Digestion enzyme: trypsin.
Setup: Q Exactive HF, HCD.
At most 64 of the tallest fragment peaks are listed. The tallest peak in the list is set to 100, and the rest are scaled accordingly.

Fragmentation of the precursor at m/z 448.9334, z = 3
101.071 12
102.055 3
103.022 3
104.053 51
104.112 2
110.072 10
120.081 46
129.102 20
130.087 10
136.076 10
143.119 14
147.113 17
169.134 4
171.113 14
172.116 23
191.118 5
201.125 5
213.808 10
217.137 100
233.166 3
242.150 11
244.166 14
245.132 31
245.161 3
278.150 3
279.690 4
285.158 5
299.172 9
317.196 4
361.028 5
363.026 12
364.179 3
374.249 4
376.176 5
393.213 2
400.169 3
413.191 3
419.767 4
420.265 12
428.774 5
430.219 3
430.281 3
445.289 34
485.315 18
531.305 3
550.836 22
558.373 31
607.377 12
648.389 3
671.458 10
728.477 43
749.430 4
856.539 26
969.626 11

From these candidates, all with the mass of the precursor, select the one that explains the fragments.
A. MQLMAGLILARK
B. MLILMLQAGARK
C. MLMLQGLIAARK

C, peptide MLMLQGLIAARK. Per candidate, the matched b and y ions number 3 for A, 5 for B and 15 for C.

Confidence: high, 99%
Peak annotations: y1 147.113 | y3 374.249 | y4 445.289 | y5 558.373 | y5^2+ 279.690 | y6 671.458 | y7 728.477 | y8 856.539 | y8^2+ 428.774 | y9 969.626 | y9^2+ 485.315 | y10^2+ 550.836 | y11^2+ 607.377 | b2 245.132 | b3 376.176 | y1-H2O 129.102 | y1-NH3 130.087 | a2 217.137 | int. GL-CO 143.119 | int. GL 171.113 | int. LQ 242.150 | int. LQG 299.172 | imm(Q) 101.071 | imm(M) 104.053